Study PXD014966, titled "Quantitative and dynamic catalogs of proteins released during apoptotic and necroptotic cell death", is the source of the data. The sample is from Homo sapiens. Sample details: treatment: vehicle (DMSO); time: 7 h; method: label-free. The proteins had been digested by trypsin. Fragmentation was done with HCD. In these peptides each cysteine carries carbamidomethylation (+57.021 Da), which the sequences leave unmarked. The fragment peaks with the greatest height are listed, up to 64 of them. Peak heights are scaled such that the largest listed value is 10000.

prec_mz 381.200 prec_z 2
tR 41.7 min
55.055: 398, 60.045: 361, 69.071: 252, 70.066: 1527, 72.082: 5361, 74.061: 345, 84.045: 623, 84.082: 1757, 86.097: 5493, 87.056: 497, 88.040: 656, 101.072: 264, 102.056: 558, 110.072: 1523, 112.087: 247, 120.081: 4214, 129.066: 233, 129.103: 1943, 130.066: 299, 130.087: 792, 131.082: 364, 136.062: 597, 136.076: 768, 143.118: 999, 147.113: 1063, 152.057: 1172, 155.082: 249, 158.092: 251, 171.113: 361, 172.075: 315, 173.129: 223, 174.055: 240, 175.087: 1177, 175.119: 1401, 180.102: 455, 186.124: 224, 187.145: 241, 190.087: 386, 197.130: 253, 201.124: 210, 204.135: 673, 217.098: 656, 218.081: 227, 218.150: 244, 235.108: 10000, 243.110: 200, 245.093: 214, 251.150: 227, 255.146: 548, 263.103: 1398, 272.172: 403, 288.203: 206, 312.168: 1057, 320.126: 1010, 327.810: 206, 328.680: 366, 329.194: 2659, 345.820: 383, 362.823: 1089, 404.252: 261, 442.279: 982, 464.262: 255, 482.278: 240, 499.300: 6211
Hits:
1) DFGLGPR (0.99)
Cleavages seen: 5 of 6; Measured neutral mass: 760.385 Da
Fragment assignments:
55.055: 398 "?", 60.045: 361 "?", 69.071: 252 "?", 70.066: 1527 "imm(P)", 72.082: 5361 "?", 74.061: 345 "?", 84.045: 623 "?", 84.082: 1757 "?", 86.097: 5493 "imm(L/I)", 87.056: 497 "?", 88.040: 656 "a1", 101.072: 264 "?", 102.056: 558 "?", 110.072: 1523 "?", 112.087: 247 "imm(R-NH3)", 120.081: 4214 "imm(F)", 129.066: 233 "?", 129.103: 1943 "?", 130.066: 299 "?", 130.087: 792 "?", 131.082: 364 "?", 136.062: 597 "?", 136.076: 768 "?", 143.118: 999 "int GL-CO", 147.113: 1063 "?", 152.057: 1172 "?", 155.082: 249 "int GP", 158.092: 251 "y1-NH3", 171.113: 361 "int GL", 172.075: 315 "?", 173.129: 223 "?", 174.055: 240 "?", 175.087: 1177 "?", 175.119: 1401 "y1", 180.102: 455 "?", 186.124: 224 "?", 187.145: 241 "?", 190.087: 386 "?", 197.130: 253 "?", 201.124: 210 "?", 204.135: 673 "?", 217.098: 656 "?", 218.081: 227 "?", 218.150: 244 "?", 235.108: 10000 "a2", 243.110: 200 "?", 245.093: 214 "b2-H2O", 251.150: 227 "?", 255.146: 548 "y2-NH3", 263.103: 1398 "b2", 272.172: 403 "y2", 288.203: 206 "?", 312.168: 1057 "y3-NH3", 320.126: 1010 "b3", 327.810: 206 "?", 328.680: 366 "?", 329.194: 2659 "y3", 345.820: 383 "?", 362.823: 1089 "?", 404.252: 261 "?", 442.279: 982 "y4", 464.262: 255 "?", 482.278: 240 "y5-NH3", 499.300: 6211 "y5"